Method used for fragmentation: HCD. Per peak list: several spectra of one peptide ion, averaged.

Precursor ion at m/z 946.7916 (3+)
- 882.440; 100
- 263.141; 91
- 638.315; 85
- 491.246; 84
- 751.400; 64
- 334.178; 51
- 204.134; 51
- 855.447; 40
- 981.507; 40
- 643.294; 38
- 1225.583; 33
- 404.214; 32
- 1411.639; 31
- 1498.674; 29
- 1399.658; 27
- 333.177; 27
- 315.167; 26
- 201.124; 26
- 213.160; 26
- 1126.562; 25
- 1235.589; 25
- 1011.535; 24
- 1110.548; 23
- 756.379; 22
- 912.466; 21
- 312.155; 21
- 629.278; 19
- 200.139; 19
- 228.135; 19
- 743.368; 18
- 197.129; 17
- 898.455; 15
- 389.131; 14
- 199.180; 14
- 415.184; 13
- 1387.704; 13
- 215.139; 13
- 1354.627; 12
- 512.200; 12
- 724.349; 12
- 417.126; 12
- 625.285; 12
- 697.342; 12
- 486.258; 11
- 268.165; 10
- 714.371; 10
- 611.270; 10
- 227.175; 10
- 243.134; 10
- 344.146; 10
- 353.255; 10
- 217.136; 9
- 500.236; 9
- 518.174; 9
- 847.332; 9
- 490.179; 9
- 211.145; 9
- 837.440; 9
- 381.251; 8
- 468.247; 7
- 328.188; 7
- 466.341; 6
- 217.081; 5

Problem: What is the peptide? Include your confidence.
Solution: LVDGDELIGVDLTSGEDEVMLFSAEGK
ID confidence: near certain, 99%

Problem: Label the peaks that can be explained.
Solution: [(197.13, "int. LT-H2O"), (199.18, "int. LI-CO"), (204.13, "y2"), (213.16, "b2"), (215.14, "int. LT"), (227.18, "int. LI"), (243.13, "int. EL"), (315.17, "y3-H2O"), (328.19, "b3"), (333.18, "y3"), (344.15, "int. DEV"), (389.13, "int. SGED"), (404.21, "y4"), (415.18, "int. GDEL"), (417.13, "int. DGDE"), (491.25, "y5"), (500.24, "b5"), (611.27, "b6-H2O"), (629.28, "b6"), (638.32, "y6"), (724.35, "b7-H2O"), (751.40, "y7"), (837.44, "b8-H2O"), (855.45, "b8"), (882.44, "y8"), (912.47, "b9"), (981.51, "y9"), (1011.54, "b10"), (1110.55, "y10"), (1126.56, "b11"), (1225.58, "y11"), (1354.63, "y12"), (1411.64, "y13"), (1498.67, "y14")]

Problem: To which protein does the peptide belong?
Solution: DNA gyrase subunit A (gyrA, P0AES4), residues 676 to 702.

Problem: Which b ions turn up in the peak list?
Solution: b2, b3, b5, b6, b8, b9, b10 and b11.

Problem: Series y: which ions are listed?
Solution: y2, y3, y4, y5, y6, y7, y8, y9, y10, y11, y12, y13 and y14.

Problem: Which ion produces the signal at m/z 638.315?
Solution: m/z 638.315 represents y6, namely the last 6 residues (FSAEGK), charge 1+.